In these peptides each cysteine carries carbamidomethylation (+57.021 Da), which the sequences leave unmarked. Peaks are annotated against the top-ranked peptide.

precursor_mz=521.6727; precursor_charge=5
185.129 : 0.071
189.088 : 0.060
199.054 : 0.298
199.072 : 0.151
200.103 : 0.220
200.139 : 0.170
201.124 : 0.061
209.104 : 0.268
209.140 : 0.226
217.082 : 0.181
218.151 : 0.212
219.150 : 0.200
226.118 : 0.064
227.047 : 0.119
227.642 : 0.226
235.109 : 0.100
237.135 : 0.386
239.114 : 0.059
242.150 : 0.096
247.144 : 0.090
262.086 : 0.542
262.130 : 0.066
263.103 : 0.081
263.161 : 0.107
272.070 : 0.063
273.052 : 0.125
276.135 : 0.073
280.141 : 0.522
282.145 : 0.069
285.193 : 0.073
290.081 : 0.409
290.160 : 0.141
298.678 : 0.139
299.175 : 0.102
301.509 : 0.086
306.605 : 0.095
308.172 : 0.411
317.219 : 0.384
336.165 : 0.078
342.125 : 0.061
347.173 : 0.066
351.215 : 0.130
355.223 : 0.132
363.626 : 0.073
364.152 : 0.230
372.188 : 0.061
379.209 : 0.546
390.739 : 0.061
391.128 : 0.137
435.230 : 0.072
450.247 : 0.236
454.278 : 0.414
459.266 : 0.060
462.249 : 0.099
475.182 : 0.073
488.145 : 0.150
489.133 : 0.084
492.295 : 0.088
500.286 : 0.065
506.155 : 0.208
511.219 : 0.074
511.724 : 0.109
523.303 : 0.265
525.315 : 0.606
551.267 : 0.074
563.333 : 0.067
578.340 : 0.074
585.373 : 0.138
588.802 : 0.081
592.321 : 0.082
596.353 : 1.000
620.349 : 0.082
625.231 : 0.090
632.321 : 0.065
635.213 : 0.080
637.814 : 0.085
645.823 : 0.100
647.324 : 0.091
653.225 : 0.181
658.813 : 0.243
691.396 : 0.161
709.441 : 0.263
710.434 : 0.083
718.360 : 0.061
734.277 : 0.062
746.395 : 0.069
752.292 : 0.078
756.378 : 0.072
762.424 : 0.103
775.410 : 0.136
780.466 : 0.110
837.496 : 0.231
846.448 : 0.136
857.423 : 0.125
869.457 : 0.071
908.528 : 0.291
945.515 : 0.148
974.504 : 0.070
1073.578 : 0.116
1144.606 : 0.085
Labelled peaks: y2+ at 218.151, y3+ at 317.219, y4+ at 454.278, y4++ at 227.642, y5+ at 525.315, y5++ at 263.161, y6+ at 596.353, y6++ at 298.678, y7+ at 709.441, y7++ at 355.223, y8++ at 390.739, y9+ at 837.496, y10+ at 908.528, b2+ at 290.081, b3+ at 391.128, b4+ at 506.155, b5+ at 653.225, b6+ at 752.292, y2-H2O+ at 200.139, y2-NH3+ at 201.124, b2-H2O+ at 272.070, b4-H2O+ at 488.145, b5-H2O+ at 635.213, b6-H2O+ at 734.277, a2+ at 262.086, a5+ at 625.231, int(AGA) at 200.103, int(AVA) at 242.150, int(AAH) at 280.141, int(AHV) at 308.172, int(FQA) at 347.173, int(TDF) at 364.152, int(AKGD) at 372.188, int(AAHV) at 379.209
Candidates: {"CETDFVAKGDKFQAVAGALAAHVAK": "near certain"}
Modified residues: only the fixed ones; Theoretical neutral mass: 2603.3166 Da; Mass error: +4.0 ppm; Explained intensity: 53%; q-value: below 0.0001; Measured neutral mass: 2603.327 Da; Residues whose order the peaks leave open: C1-E2, A7-V15, A24-K25

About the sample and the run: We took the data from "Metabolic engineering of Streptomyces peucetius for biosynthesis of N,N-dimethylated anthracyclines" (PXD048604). Organism of origin: Streptomyces peucetius subsp. caesius. Digestion protease: trypsin. MS instrument: Q Exactive HF | fragmentation: HCD.